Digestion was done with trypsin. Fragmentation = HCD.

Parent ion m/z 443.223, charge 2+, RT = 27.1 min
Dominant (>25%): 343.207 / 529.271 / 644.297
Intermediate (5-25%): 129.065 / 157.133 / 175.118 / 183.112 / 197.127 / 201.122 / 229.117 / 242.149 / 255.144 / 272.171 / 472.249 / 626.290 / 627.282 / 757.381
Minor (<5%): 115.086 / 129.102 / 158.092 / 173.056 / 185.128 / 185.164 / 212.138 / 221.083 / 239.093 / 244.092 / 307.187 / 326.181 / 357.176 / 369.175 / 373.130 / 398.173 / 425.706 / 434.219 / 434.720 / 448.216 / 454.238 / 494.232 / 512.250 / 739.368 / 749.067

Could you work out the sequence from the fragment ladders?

The precursor at m/z 443.223, charge 2+, has a neutral mass of 884.431 Da.

y ions in order from the C-terminus, measured from water plus a proton (19.018):
y1 175.118: +156.100 = R
y2 272.171: +97.053 = P
y3 343.207: +71.036 = A
y4 472.249: +129.042 = E
y5 529.271: +57.022 = G
y6 644.297: +115.026 = D
y7 757.381: +113.084 = L/I
Whole peptide (MH+) minus the last y ion: 128.06 = maybe Q, or A + G; order not shown

Take a proton (1.007) as the start and read the b series from the N-terminus:
b ion 129.065: +128.058 = maybe Q, or A + G; order not shown
b ion 242.149: +113.084 = L/I
b ion 357.176: +115.027 = D

That gives (128.058 Da)LDGEAPR; these steps do not settle the rest. Mass does not tell L from I, so L stands for either.

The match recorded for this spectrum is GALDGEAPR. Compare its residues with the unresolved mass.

GA weighs 128.059, for the gap of 128.058.
The whole peptide comes to 884.435 Da, against 884.431 measured.

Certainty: 99%
Assigned peaks: 129.065 b2; 157.133 int AL-28; 158.092 y1-17; 173.056 int DG; 175.118 y1; 185.128 int AL; 201.122 int LD-28; 229.117 int LD; 242.149 b3; 255.144 y2-17; 272.171 y2; 326.181 y3-17; 343.207 y3; 357.176 b4; 434.219 precursor-18(2+); 454.238 y4-18; 472.249 y4; 512.250 y5-17; 529.271 y5; 626.290 y6-18; 644.297 y6; 739.368 y7-18; 757.381 y7